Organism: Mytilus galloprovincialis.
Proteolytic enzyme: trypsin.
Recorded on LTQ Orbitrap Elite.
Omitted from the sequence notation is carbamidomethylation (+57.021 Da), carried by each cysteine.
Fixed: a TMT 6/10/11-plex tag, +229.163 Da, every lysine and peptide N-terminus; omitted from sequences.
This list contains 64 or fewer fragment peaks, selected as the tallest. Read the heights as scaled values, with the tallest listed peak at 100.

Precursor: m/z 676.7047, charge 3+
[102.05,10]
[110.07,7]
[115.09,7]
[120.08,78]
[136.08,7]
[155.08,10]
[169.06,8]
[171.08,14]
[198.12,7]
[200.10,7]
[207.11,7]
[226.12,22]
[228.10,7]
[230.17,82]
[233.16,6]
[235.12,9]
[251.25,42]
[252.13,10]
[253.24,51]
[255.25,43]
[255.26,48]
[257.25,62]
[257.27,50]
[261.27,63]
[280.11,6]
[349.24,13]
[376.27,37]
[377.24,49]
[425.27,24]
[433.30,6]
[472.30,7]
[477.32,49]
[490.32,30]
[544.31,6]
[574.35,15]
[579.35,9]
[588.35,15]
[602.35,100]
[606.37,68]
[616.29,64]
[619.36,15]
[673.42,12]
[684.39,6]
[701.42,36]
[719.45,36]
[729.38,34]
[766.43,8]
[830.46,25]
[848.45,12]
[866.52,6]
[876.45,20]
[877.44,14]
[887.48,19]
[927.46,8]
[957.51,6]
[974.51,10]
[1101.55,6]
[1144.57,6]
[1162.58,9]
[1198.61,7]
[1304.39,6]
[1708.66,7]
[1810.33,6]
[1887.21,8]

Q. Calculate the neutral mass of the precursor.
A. Computed: 2027.092 Da. Method: (m/z − 1.00728) × 3.

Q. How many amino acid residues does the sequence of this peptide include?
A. Residue count: 14.

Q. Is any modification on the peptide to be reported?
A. Nope.

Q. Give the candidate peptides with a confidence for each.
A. FPQVEGSTSFIETK
Conf.: 99%

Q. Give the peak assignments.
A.
ion	m/z
y1	376.27
y2	477.32
y3	606.37
y4	719.45
y5	866.52
b1	377.24
b3	602.35
b4	701.42
b5	830.46
b6	887.48
b7	974.51
b9	1162.58
y3-H2O	588.35
b4-NH3	684.39
b9-H2O	1144.57
a1	349.24
a3	574.35
a4	673.42
imm E	102.05
imm F	120.08
cleaved tag	230.17

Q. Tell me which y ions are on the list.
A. y1, y2, y3, y4 and y5.

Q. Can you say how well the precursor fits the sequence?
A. Computed m/z 676.7066, giving -2.9 ppm error.